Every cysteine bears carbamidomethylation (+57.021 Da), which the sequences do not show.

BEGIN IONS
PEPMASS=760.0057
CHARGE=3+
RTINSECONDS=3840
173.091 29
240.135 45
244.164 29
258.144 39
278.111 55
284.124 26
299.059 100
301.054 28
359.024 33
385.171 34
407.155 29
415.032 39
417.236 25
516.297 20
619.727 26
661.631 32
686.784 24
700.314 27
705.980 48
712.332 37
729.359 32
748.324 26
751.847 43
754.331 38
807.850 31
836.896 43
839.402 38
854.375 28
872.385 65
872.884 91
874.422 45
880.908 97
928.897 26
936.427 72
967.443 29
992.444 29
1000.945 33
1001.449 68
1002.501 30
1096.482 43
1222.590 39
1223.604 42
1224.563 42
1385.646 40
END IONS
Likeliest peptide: YNEKEENFGAEQMREFEK (prob. 90%)
Modified residues: none
Elemental formula: C98H144N26O35S
Matched intensity: 39%
Bonds covered: 8 of 17
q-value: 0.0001
Stretches of unproven order: Y1-N2, E6-F8, G9-A10, M13-K18
Peak labels: {"872.88": "y14++ 13C", "936.43": "y15++", "1001.45": "y16++ 13C", "872.39": "y14++", "278.11": "b2", "1096.48": "y8", "1224.56": "y10", "258.14": "y2-H2O", "754.33": "prec-NH3+++", "839.40": "y6", "1000.95": "y16++", "807.85": "y13++", "407.16": "b3", "967.44": "y7", "992.44": "y16-NH3++"}

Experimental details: The sample is from Bacillus atrophaeus ATCC 9372. Sample conditions: strain: ATCC 9372; material: spores; extract: SDS-PAGE single band, trypsin digest. Enzyme used for proteolysis: trypsin. Spectra were acquired on Q Exactive HF.